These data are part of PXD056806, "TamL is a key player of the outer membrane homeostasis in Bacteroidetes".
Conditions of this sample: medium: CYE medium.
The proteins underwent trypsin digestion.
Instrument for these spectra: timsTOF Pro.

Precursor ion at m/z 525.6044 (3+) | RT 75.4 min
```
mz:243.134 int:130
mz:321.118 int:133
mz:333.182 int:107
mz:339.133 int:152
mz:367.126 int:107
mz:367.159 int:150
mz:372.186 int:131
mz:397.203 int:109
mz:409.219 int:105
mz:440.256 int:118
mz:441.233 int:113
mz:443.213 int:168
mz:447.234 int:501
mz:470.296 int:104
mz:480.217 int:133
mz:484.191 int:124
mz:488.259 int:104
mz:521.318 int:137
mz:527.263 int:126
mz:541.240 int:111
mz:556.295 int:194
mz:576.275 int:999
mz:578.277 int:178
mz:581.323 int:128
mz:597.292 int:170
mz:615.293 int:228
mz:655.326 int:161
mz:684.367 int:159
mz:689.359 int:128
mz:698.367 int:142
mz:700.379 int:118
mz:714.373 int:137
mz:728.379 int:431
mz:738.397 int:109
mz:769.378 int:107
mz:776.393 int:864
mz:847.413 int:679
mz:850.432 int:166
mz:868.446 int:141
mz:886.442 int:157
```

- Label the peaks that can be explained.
  - int LE, 243.134
- y3+, 333.182
- b4-H2O+, 397.203
- int ALEE, 443.213
- y4+, 447.234
- y5+, 576.275
- b6-H2O+, 597.292
- b6+, 615.293
- y6+, 689.359
- a7+, 700.379
- b7+, 728.379
- y7+, 776.393
- y8+, 847.413
- b9-H2O+, 868.446
- b9+, 886.442

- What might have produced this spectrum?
  TALEEALASIENGTR, 99%

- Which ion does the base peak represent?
  Identity of m/z 576.275: y5+ - the last 5 residues (ENGTR), charge 1+.